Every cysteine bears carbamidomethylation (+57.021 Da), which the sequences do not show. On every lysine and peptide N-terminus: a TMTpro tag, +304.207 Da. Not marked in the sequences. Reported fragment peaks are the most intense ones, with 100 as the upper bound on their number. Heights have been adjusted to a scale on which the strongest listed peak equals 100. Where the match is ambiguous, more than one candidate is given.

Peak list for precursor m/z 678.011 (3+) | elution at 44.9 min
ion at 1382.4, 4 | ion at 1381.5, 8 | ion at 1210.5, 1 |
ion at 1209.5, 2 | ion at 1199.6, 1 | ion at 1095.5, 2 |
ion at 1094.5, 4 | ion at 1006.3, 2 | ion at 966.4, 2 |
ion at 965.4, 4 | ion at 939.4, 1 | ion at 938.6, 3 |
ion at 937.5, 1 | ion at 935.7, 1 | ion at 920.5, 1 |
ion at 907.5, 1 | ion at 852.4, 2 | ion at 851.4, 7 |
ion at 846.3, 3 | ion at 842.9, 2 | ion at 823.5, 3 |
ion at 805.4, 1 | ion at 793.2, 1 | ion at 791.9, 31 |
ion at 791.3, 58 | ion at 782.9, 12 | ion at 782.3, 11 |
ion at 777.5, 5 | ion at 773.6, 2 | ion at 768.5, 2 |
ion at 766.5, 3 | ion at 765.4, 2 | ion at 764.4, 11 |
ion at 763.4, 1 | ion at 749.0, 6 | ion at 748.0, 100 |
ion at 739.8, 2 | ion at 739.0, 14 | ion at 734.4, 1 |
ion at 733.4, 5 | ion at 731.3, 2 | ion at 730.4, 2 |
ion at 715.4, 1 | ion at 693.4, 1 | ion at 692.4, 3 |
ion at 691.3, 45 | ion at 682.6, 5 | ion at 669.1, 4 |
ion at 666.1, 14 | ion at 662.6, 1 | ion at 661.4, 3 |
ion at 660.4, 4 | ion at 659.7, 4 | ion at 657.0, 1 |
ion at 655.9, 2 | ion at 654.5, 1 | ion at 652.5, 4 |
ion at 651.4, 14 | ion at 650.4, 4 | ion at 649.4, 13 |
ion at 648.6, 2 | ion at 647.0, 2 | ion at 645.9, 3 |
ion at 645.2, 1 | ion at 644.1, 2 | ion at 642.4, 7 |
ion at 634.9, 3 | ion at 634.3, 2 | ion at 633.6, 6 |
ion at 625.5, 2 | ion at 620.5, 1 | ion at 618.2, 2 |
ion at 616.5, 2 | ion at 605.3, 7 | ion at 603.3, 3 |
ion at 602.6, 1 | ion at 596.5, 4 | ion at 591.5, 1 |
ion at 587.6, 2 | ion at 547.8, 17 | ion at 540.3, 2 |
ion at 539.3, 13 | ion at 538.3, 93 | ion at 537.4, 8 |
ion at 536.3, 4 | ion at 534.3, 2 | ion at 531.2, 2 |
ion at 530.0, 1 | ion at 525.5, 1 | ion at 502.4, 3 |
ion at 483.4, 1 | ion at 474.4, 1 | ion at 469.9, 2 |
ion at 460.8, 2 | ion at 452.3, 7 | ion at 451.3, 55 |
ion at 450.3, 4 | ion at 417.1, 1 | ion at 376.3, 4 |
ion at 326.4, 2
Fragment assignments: {"y(1) +K": 451.3, "y(2) +S": 538.3, "y(3) +L": 651.4, "y(4) +D": 766.5, "y(5) +G": 823.5, "y(6) +D": 938.6, "y(6)^2+": 469.9, "y(7)^2+ +E": 534.3, "y(9)^2+ +SN": 634.9, "b(1) +A": 376.3, "b(2) +C": 536.3, "b(3) +I": 649.4, "b(4) +D": 764.4, "b(5) +S": 851.4, "b(6) +N": 965.4, "b(7) +E": 1094.5, "b(7)^2+": 547.8, "b(8)^2+ +D": 605.3, "b(10) +GD": 1381.5, "b(10)^2+": 691.3, "b(11)^2+ +L": 748.0, "b(12)^2+ +S": 791.3, "b(11)-18^2+": 739.0, "b(12)-18^2+": 782.3, "y(1) M+1": 452.3, "y(2) M+1": 539.3, "b(3) M+1": 650.4, "y(3) M+1": 652.5, "b(4) M+1": 765.4, "b(5) M+1": 852.4, "y(6) M+1": 939.4, "b(6) M+1": 966.4, "b(7) M+1": 1095.5, "b(10) M+1": 1382.4}
Best match: ACIDSNEDGDLSK (confidence 0.99)
Molecular formula: C71[13C]14H140N18[15N]4O32S; Share of listed intensity explained: 71%; Bonds covered: 12 of 12; Source protein: Tripeptidyl-peptidase 2 (TPP2, P29144); Residues: 208-220; Measured neutral mass: 2031.011 Da; Residues whose order the peaks leave open: none

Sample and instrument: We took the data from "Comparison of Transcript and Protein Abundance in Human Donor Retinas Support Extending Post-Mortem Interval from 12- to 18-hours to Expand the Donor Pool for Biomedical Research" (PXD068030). Biological source: Homo sapiens. Experimental condition: material: retina (macular punch inferior to fovea); mixed in multiplex: post-mortem interval 12 h and 18 h, 7 donors; fraction: high pH fraction 20% acetonitrile. The peptides come from proteins digested with trypsin. The mass spectrometer used was Orbitrap Eclipse, with CID as the fragmentation method. The fragment scans are low resolution (about ±0.5 m/z).